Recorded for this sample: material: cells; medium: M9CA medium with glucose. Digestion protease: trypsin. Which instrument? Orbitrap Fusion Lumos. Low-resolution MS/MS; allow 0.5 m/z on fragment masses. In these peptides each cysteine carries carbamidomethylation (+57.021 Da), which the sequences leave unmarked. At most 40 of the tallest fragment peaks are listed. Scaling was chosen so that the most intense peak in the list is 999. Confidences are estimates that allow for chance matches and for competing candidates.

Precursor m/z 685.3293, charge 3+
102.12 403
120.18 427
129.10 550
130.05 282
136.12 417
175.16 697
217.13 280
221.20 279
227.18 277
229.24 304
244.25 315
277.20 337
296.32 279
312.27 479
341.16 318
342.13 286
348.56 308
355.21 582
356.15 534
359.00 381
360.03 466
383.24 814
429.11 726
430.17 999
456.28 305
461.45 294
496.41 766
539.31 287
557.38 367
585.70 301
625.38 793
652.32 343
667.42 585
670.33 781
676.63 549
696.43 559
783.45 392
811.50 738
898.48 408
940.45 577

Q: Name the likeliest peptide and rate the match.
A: [-17.0265]-QTDKTILDSEEDAELAHR (confident, 99%)

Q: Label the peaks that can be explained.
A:
ion	m/z
y1	175.16
y2	312.27
y3	383.24
b4	456.28
y4	496.41
b5-H2O	539.31
b5	557.38
y5	625.38
b6-H2O	652.32
b6	670.33
y6	696.43
b7	783.45
y7	811.50
b8	898.48
y8	940.45

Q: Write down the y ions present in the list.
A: y1, y2, y3, y4, y5, y6, y7 and y8.